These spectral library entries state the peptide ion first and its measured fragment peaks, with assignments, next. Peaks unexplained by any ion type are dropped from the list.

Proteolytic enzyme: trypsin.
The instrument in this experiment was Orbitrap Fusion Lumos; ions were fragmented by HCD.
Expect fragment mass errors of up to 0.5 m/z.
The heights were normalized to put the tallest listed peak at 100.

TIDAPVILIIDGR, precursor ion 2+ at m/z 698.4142
187.11	58 [a2]
197.15	9 [b2-H2O]
215.15	18 [b2]
232.16	17 [y2]
312.20	2 [b3-H2O]
330.17	33 [b3]
347.16	3 [y3]
373.15	5 [a4]
383.14	3 [b4-H2O]
401.14	5 [b4]
460.28	7 [y4]
498.51	9 [y9²⁺]
573.37	13 [y5]
574.50	4 [y5+i]
686.47	18 [y6]
687.46	6 [y6+i]
799.55	18 [y7]
800.54	8 [y7+i]
898.60	11 [y8]
899.61	3 [y8+i]
995.67	100 [y9]
996.68	46 [y9+i]
1066.71	20 [y10]
1067.68	10 [y10+i]
1163.68	3 [y11-H2O]
1181.70	69 [y11]
1182.73	44 [y11+i]
ID confidence: very strong, 99%

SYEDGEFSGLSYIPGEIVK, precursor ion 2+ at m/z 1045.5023
223.06	16 [a2]
246.14	4 [y2]
251.07	9 [b2]
359.21	6 [y3]
534.24	5 [b5-H2O]
642.44	100 [y6]
643.42	32 [y6+i]
663.30	8 [b6-H2O]
681.26	4 [b6]
755.49	15 [y7]
756.53	7 [y7+i]
918.56	8 [y8]
919.59	4 [y8+i]
1005.60	18 [y9]
1006.57	8 [y9+i]
1118.63	4 [y10]
1175.76	13 [y11]
1176.74	9 [y11+i]
1262.72	17 [y12]
1263.73	13 [y12+i]
1409.79	13 [y13]
1410.86	12 [y13+i]
1595.99	5 [y15]
1596.89	4 [y15+i]
ID confidence: very strong, 99%

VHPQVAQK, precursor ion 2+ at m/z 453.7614
209.19	17 [a2]
220.11	22 [b2-NH3]
237.17	50 [b2]
258.20	4 [y2-NH3]
275.19	4 [y2]
335.84	6 [y6²⁺]
346.21	8 [y3]
404.40	17 [y7²⁺]
632.42	4 [b6]
652.38	3 [y6-H2O]
653.48	6 [y6-NH3]
670.44	100 [y6]
671.40	44 [y6+i]
742.48	3 [b7-H2O]
ID confidence: very strong, 99%

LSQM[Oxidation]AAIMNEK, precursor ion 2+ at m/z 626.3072
373.18	13 [y3-NH3]
390.23	17 [y3]
517.43	28 [y9-H2O²⁺]
521.32	38 [y4]
617.41	29 [prec-H2O²⁺]
634.43	28 [y5]
635.34	10 [y5+i]
688.39	100 [y6-NH3]
689.37	28 [y6-NH3+i]
705.43	32 [y6]
706.43	11 [y6+i]
776.45	49 [y7]
777.41	20 [y7+i]
923.49	24 [y8]
924.45	12 [y8+i]
ID confidence: very strong, 99%